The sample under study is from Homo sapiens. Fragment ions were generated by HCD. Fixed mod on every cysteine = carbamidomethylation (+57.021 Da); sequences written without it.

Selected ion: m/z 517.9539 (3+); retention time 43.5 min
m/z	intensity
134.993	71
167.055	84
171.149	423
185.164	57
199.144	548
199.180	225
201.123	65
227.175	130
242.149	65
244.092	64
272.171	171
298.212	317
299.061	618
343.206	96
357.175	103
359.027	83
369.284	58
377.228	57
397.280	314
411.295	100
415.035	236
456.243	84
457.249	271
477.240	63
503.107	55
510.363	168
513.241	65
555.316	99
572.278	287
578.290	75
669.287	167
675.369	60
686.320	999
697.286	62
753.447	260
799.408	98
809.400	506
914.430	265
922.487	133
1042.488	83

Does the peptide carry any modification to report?
No reportable modification.

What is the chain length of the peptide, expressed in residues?
14 amino acid residues.

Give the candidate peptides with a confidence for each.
{"VVVVIQDINDNAPR": "99%"}

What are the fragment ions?
171.149 -> a2+, 199.144 -> b2+, 242.149 -> int IQ, 244.092 -> int QD, 272.171 -> y2+, 298.212 -> b3+, 343.206 -> y3+, 357.175 -> int IQD, 369.284 -> a4+, 397.280 -> b4+, 411.295 -> int VVVI, 456.243 -> int VIQD, 457.249 -> y4+, 510.363 -> b5+, 572.278 -> y5+, 578.290 -> y10++, 669.287 -> y6-NH3+, 686.320 -> y6+, 753.447 -> b7+, 799.408 -> y7+, 914.430 -> y8+, 1042.488 -> y9+

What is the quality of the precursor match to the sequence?
Theory gives m/z 517.9545; the error is then -1.1 ppm.

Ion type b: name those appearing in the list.
b2, b3, b4, b5 and b7.

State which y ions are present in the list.
y2, y3, y4, y5, y6, y7, y8, y9 and y10.